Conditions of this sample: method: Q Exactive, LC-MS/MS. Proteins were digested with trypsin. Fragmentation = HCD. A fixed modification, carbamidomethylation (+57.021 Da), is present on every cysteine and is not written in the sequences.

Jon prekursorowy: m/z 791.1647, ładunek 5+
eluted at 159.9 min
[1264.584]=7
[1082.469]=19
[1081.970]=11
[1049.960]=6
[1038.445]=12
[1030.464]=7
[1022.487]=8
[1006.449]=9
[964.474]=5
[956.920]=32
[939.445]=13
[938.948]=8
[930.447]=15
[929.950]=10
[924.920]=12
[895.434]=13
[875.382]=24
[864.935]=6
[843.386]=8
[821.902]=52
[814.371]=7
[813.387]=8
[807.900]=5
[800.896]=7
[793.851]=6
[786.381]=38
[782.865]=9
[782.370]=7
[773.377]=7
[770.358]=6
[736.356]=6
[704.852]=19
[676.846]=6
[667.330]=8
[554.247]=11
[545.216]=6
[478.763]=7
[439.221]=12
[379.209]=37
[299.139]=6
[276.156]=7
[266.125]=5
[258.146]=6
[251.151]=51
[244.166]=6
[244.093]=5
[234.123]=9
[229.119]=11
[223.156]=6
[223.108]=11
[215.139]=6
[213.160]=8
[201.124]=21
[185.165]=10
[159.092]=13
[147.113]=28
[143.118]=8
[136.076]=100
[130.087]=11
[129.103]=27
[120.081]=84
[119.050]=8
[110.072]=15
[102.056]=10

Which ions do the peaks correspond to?
| m/z | ion |
|---|---|
| 102.056 | imm. E |
| 110.072 | imm. H |
| 120.081 | imm. F |
| 129.103 | y1-H2O |
| 130.087 | y1-NH3 |
| 136.076 | imm. Y |
| 147.113 | y1 |
| 201.124 | int. EV-CO |
| 223.156 | a2 |
| 229.119 | int. EV |
| 251.151 | b2 |
| 258.146 | y2-H2O |
| 266.125 | int. HQ |
| 276.156 | y2 |
| 379.209 | b3 |
| 439.221 | y3 |
| 554.247 | y4 |
| 667.330 | y5 |
| 704.852 | b12^2 |
| 786.381 | b13^2 |
| 793.851 | y13^2 |
| 813.387 | b14-NH3^2 |
| 814.371 | y6 |
| 821.902 | b14^2 |
| 843.386 | y14-CH4SO^2 |
| 875.382 | y14^2 |
| 895.434 | b15^2 |
| 924.920 | y15-CH4SO^2 |
| 929.950 | b16-H2O^2 |
| 930.447 | b16-NH3^2 |
| 938.948 | b16^2 |
| 939.445 | b16^2 M+1 |
| 956.920 | y15^2 |
| 1006.449 | y16-CH4SO^2 |
| 1038.445 | y16^2 |
| 1049.960 | y17-CH4SO^2 |
| 1081.970 | y17^2 |
| 1082.469 | y17^2 M+1 |

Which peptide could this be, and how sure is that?
LHQPEEVQRGSFYAFSYYYDRAVDTDM[Oxidation]IDYEK (prob. 99%)

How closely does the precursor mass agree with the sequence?
Error +3.5 ppm vs. calculated m/z 791.1620.

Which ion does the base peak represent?
That peak, m/z 136.076, is imm. Y: the immonium ion of tyrosine.

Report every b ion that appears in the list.
b2, b3, b12, b13, b14, b15 and b16.